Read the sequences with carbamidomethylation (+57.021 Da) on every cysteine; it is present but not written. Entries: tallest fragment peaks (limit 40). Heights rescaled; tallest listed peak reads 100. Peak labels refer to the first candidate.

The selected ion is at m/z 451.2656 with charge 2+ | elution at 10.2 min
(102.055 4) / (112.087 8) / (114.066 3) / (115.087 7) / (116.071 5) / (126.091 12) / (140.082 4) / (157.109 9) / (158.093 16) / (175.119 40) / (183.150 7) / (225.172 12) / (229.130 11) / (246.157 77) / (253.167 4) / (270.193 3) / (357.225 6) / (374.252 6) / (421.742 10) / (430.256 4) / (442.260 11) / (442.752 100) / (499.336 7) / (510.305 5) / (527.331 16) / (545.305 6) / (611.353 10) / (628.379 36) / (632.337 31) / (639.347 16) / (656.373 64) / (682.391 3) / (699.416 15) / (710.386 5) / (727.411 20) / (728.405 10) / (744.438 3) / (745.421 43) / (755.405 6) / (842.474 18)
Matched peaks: 175.119 y1 +R, 246.157 y2 +A, 545.305 y4 +K[+42.0106]E, 632.337 y5 +S, 745.421 y6 +L, 270.193 b2 +RL, 357.225 b3 +S, 527.331 b4 +K[+42.0106], 656.373 b5 +E, 727.411 b6 +A, 157.109 y1-H2O, 158.093 y1-NH3, 229.130 y2-NH3, 253.167 b2-NH3, 510.305 b4-NH3, 639.347 b5-NH3, 710.386 b6-NH3, 499.336 a4, 628.379 a5, 699.416 a6, 442.260 p-H2O 2+, 442.752 p-NH3 2+, 102.055 imm E, 112.087 imm R-NH3, 126.091 imm K(ac)-NH3
Sequences that fit:
  RLSK[+42.0106]EAR (confident)
Theoretical neutral mass: 900.5141 Da | Mass error: +2.8 ppm | Explained intensity: 84% | Organism: Saccharomyces cerevisiae | Neutral mass: 900.517 Da | Stretches of unproven order: none

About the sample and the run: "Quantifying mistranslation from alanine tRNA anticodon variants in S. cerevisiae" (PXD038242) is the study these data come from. Species sampled: Saccharomyces cerevisiae. Bead-beating lysis, reduction/alkylation, LysC digestion (or Sulfo-NHS acetylation plus trypsin for Lys variants), C18 stage-tip desalting; C18 nanoLC 95-min gradient, Orbitrap Eclipse data-dependent HCD MS/MS. Experimental condition: material: cells; medium: medium lacking leucine and uracil. Proteins were cut into peptides with trypsin. Acquired on Orbitrap Eclipse with HCD.